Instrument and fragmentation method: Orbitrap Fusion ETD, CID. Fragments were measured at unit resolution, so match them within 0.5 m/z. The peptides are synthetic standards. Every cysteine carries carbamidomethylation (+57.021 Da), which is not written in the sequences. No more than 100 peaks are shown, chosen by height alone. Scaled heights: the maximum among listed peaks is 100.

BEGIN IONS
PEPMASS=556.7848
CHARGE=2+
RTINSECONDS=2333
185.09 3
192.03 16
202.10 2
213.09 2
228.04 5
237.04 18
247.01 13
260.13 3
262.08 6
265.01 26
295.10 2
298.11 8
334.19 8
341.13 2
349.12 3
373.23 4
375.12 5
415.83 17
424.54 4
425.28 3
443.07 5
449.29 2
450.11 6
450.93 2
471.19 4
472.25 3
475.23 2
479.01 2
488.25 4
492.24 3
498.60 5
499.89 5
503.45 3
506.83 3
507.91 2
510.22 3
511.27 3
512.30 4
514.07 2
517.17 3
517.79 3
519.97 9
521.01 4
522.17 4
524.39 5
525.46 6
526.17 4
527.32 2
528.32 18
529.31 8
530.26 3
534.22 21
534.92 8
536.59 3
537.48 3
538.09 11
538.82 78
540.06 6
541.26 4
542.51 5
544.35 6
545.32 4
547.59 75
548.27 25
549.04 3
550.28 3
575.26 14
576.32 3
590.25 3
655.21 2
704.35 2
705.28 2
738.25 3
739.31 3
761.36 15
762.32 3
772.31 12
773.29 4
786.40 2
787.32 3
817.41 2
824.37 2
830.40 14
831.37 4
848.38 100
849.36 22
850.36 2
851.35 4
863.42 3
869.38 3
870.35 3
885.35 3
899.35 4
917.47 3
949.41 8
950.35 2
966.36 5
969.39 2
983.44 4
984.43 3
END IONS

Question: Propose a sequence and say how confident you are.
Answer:
1. YTSWSLLDK (confidence 99%)

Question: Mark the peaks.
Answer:
848.38 y7
547.59 precursor-18(2+)
265.01 b2
849.36 y7+i
237.04 a2
415.83 y7-18(2+)
761.36 y6
830.40 y7-18
575.26 y5
247.01 b2-18
538.09 b4
334.19 b3-18
949.41 y8
262.08 y2
375.12 y3
966.36 b8
488.25 y4
851.35 b7
471.19 y4-17
738.25 b6
762.32 y6+i
576.32 y5+i
950.35 y8+i

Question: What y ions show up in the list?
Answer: y2, y3, y4, y5, y6, y7 and y8.

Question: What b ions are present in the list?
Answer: b2, b4, b6, b7 and b8.

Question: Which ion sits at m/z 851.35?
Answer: It is b7 at m/z 851.35: the first 7 residues (YTSWSLL), charge 1+.